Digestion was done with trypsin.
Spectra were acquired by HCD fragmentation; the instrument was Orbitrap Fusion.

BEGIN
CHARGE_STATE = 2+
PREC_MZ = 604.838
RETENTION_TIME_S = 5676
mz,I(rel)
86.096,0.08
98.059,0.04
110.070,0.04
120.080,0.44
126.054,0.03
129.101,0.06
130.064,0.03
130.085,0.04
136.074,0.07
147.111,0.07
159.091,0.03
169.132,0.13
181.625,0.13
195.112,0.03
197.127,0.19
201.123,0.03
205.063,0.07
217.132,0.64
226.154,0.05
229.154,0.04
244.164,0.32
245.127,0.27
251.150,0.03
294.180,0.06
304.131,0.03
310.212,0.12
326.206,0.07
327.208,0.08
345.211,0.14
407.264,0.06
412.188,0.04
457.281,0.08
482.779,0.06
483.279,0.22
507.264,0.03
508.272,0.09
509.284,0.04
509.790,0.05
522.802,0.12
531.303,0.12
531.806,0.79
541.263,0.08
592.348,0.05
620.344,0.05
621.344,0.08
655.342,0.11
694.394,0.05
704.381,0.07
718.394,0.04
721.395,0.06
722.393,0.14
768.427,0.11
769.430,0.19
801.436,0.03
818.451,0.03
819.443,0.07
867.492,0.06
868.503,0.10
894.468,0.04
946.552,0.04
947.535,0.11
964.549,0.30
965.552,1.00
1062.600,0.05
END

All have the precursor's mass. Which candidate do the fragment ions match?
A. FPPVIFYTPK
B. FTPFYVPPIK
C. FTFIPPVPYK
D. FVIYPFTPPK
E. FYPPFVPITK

Option A: FPPVIFYTPK. How many b and y ions does each candidate match? 11 for A, 2 for B, 3 for C, 4 for D and 2 for E.

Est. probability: 99%
Peak labels: 147.111 = y1 +K, 244.164 = y2 +P, 345.211 = y3 +T, 508.272 = y4 +Y, 655.342 = y5 +F, 768.427 = y6 +I, 867.492 = y7 +V, 964.549 = y8 +P, 482.779 = y8^2+, 531.303 = y9^2+ +P, 245.127 = b2 +FP, 129.101 = y1-18, 130.085 = y1-17, 226.154 = y2-18, 217.132 = a2, 169.132 = internal-PV-28, 195.112 = internal-PP, 197.127 = internal-PV, 294.180 = internal-PPV, 310.212 = internal-PVI, 407.264 = internal-PPVI, 457.281 = internal-PVIF, 620.344 = internal-PVIFY, 86.096 = immonium L/I, 120.080 = immonium F, 136.074 = immonium Y